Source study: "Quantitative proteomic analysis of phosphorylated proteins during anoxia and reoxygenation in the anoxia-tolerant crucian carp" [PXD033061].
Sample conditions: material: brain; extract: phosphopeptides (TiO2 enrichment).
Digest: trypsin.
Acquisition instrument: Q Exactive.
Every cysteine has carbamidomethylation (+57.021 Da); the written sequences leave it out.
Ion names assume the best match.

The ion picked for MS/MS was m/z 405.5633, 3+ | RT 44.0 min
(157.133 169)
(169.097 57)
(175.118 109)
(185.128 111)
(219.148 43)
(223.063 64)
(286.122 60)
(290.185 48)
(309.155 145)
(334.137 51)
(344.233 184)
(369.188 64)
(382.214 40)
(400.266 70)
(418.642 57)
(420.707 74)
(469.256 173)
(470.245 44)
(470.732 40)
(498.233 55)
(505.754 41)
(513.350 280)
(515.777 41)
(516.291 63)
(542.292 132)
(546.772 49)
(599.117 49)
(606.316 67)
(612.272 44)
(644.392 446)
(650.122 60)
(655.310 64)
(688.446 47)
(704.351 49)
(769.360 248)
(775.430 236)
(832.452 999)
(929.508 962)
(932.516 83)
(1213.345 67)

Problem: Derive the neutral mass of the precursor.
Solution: Multiplying (m/z − 1.00728) by 3 gives a neutral mass of 1213.668 Da.

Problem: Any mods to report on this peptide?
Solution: No, none.

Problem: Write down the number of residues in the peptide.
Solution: Length: 11 residues.

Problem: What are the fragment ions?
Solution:
y3 +RPK	400.27
y4 +I	513.35
y5 +M	644.39
y6 +M	775.43
y7 +G	832.45
y8 +P	929.51
y9(2+) +T	515.78
b2 +LA	185.13
y10-H2O(2+)	542.29
a2	157.13
int PGM	286.12

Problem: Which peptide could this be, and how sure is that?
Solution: LATPGMMIRPK (prob. 99%)